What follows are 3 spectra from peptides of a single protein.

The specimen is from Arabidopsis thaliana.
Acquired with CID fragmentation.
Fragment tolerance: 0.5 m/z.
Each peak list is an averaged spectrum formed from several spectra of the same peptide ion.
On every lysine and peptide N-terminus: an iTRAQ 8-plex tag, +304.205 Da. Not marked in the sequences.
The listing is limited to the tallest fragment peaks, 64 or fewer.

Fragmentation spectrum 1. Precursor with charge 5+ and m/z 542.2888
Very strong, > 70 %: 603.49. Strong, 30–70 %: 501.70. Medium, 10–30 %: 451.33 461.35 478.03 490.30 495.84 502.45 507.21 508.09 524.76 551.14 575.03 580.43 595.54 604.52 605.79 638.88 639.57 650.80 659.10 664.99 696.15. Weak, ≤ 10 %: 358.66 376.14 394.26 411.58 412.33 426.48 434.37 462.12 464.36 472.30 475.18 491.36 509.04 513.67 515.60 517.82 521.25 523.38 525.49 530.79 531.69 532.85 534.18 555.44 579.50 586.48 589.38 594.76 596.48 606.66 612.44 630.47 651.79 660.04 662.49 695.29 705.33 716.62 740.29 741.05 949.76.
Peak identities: b1 376.14 | y1 451.33 | y5^2 461.35 | b2-H2O 472.30 | b2 490.30 | b2 M+1 491.36 | y11^3 507.21 | y7^2 575.03 | y8^2 603.49 | y9^2 638.88 | b10-H2O^2 650.80 | y16^3 664.99
What it could be:
1. ANPEADDATEIAGNIVYHAK, very strong

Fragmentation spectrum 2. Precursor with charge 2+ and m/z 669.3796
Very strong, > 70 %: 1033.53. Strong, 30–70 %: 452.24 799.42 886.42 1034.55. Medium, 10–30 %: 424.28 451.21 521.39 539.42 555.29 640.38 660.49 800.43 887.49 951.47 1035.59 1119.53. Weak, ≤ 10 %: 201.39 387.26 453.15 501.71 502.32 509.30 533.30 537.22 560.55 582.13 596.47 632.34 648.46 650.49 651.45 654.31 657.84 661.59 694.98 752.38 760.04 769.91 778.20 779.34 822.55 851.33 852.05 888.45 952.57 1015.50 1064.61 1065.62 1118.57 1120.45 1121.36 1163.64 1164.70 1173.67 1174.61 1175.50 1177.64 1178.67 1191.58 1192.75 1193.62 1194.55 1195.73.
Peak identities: y3 387.26 | a1 424.28 | b1 452.24 | b1 M+1 453.15 | b2-H2O 521.39 | b2 539.42 | precursor-H2O^2 660.49 | y6 799.42 | y6 M+1 800.43 | b4 822.55 | y7 886.42 | y7 M+1 887.49 | b5 951.47 | b5 M+1 952.57 | b6 1064.61 | b7 1163.64
What it could be:
1. FSPWEIVR, very strong

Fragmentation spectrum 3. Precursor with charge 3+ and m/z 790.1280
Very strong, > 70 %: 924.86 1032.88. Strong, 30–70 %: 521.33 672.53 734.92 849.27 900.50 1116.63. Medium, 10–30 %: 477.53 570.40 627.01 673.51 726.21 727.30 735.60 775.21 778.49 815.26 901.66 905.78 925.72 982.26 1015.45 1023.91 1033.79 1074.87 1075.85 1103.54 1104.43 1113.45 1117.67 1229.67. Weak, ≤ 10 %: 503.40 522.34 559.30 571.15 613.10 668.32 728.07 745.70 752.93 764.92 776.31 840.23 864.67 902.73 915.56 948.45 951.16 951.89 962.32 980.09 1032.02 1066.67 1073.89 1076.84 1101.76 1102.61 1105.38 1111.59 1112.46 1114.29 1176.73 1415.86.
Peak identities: b3^2 477.53 | b2-H2O 503.40 | b2 521.33 | b2 M+1 522.34 | y5 559.30 | b4^2 570.40 | b5^2 627.01 | y6 672.53 | y6 M+1 673.51 | b7-H2O^2 726.21 | b7^2 734.92 | b9^2 849.27 | y8 900.50 | y8 M+1 901.66 | b10^2 905.78 | y13-H2O^2 915.56 | y13^2 924.86 | b11^2 962.32 | y14^2 982.26 | y9 1015.45 | y10 1116.63 | y10 M+1 1117.67 | y11 1229.67 | y12 1415.86
What it could be:
1. TDKWITDLDLLTGLR, very strong

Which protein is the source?
Alpha-glucan phosphorylase 2, cytosolic (PHS2, Q9SD76).

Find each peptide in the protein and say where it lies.
ANPEADDATEIAGNIVYHAK (20-39), FSPWEIVR (189-196), TDKWITDLDLLTGLR (512-526).

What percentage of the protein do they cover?
5% coverage, from 43 of 841 residues.